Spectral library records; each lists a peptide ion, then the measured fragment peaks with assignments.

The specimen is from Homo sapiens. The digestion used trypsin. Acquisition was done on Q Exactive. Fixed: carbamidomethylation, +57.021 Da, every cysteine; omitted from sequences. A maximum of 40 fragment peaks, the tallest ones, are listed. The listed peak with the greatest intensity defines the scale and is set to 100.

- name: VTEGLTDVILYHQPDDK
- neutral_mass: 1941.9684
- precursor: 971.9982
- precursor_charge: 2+
#Product m/z	I	ion
127.09	39
129.10	15	y1-H2O
147.11	9	y1
159.09	17
173.13	15	a2
183.11	27	b2-H2O
187.09	16
201.12	27	b2
258.16	39
262.14	33	y2
266.12	17	int HQ
286.15	100
288.12	32	int TEG
373.21	8
387.19	25	b4
415.20	19
472.27	16
474.22	67	y4
585.25	32	y5-NH3
602.28	18	y5
632.31	42
655.35	15
698.33	14	b7-H2O
715.33	20
715.83	23
739.34	29	y6
745.40	12
902.39	37	y7
1015.49	42	y8
1089.52	14
1128.58	32	y9
1129.56	15
1169.60	14
1227.63	9	y10
1342.64	23	y11
1429.66	53
1430.64	28
1443.69	15	y12
1444.68	18	y12 13C
1544.68	13
Probability correct: 0.90